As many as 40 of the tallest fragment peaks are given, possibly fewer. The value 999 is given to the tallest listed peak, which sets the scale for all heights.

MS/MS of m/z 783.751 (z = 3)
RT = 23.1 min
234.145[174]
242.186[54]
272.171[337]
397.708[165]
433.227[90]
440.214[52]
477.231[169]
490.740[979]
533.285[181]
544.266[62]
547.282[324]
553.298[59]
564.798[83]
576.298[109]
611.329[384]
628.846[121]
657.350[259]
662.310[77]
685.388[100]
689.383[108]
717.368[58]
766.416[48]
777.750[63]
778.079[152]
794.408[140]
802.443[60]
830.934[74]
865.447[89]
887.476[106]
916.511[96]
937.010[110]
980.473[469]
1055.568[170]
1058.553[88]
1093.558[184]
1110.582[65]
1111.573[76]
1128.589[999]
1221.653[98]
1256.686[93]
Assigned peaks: {"y10": 1128.589, "b8(2+)": 490.740, "b8": 980.473, "b10(2+)": 611.329, "b9(2+)": 547.282, "b5": 657.350, "b9": 1093.558, "y2": 234.145, "y4": 477.231, "b6(2+)": 397.708, "prec-17(3+)": 778.079, "b6": 794.408, "y11(2+)": 628.846, "b16(2+)": 937.010, "y5": 576.298, "y6": 689.383, "b15(2+)": 887.476, "y12(2+)": 685.388, "b10": 1221.653, "y8": 916.511, "y11": 1256.686, "b7(2+)": 433.227, "b7": 865.447, "b18(2+)": 1058.553, "y10(2+)": 564.798, "y10-17": 1111.573, "b14(2+)": 830.934, "y10-18": 1110.582, "prec-18(3+)": 777.750, "b4": 544.266, "internal PDNIL": 553.298, "b12(2+)": 717.368, "internal IK": 242.186, "internal PDNI": 440.214, "a6": 766.416}
Top hit: RC(cam)NILHADIKPDNILVNESK 0.99
PTMs: carbamidomethylation on C2 | Molecular formula: C100H169N31O32S | Calculated monoisotopic mass: 2348.2271 Da | Matched intensity: 88% | Protein: Serine/threonine-protein kinase PRP4 homolog (PRP4K, Q13523) | Precursor neutral mass: 2348.231 Da | Order not fixed by the main ion series: R1-I4, P11-D12, N13-I14, N17-E18, S19-K20

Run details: This one is from Homo sapiens. Experimental condition: strain: HEK293T; material: cells; treatment: control immunoprecipitation. The peptides come from proteins digested with trypsin. The technique used to fragment the peptides was HCD.